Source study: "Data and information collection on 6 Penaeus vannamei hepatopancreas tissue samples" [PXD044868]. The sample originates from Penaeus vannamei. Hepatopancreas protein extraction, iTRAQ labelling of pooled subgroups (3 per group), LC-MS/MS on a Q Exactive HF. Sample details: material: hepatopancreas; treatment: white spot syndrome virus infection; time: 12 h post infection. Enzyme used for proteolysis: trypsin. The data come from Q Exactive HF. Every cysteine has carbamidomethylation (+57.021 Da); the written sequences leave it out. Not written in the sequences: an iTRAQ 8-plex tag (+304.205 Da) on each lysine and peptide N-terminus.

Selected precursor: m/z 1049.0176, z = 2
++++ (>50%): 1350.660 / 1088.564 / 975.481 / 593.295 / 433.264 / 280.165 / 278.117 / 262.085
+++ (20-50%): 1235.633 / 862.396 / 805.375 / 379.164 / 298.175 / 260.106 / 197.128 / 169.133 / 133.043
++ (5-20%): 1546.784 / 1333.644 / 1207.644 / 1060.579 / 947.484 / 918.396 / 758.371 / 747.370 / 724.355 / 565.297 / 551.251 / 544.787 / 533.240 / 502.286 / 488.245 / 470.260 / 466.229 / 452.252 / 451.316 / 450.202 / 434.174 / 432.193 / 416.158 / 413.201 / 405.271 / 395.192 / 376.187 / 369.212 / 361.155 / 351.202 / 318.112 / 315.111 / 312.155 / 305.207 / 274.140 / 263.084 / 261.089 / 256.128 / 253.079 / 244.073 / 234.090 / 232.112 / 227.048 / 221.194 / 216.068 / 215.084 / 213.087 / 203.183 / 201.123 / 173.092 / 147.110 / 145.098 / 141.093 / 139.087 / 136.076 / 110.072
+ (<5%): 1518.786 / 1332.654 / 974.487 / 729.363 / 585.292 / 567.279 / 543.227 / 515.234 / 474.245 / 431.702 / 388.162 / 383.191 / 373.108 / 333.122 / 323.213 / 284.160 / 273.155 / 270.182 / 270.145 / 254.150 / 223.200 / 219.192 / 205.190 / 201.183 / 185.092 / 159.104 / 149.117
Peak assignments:
* 278.117 = y2
* 379.164 = y3
* 450.202 = y4
* 551.251 = y5
* 747.370 = y7
* 433.264 = b1
* 593.295 = b2
* 805.375 = b4
* 862.396 = b5
* 975.481 = b6
* 1088.564 = b7
* 1235.633 = b8
* 1350.660 = b9
* 1546.784 = b11
* 260.106 = y2-18
* 361.155 = y3-18
* 432.193 = y4-18
* 533.240 = y5-18
* 729.363 = y7-18
* 1332.654 = b9-18
* 1333.644 = b9-17
* 405.271 = a1
* 565.297 = a2
* 947.484 = a6
* 1207.644 = a8
* 1518.786 = a11
* 145.098 = internal TA-28
* 169.133 = internal PV-28
* 173.092 = internal TA
* 185.092 = internal PD-28
* 197.128 = internal PV
* 201.123 = internal VT
* 213.087 = internal PD
* 234.090 = internal TC-28
* 244.073 = internal TC-18
* 256.128 = internal TAT-18
* 262.085 = internal TC
* 274.140 = internal TAT
* 280.165 = internal PVT-18
* 298.175 = internal PVT
* 312.155 = internal DPV
* 315.111 = internal ATC-18
* 333.122 = internal ATC
* 369.212 = internal PVTA
* 376.187 = internal LFD
* 383.191 = internal PDGL
* 413.201 = internal DPVT
* 470.260 = internal PVTAT
* 133.043 = Imm-C(cam)
Interpretation: QCPDGLLFDPVTATCV, confident, 99%
Calculated monoisotopic mass: 2096.0225 Da | Mass error: -0.9 ppm | Matched intensity: 75% | Organism: Penaeus vannamei | Peptide ends: one end was not made by the enzyme | Residues the ladder does not order: P3-D4, P10-V11, C15-V16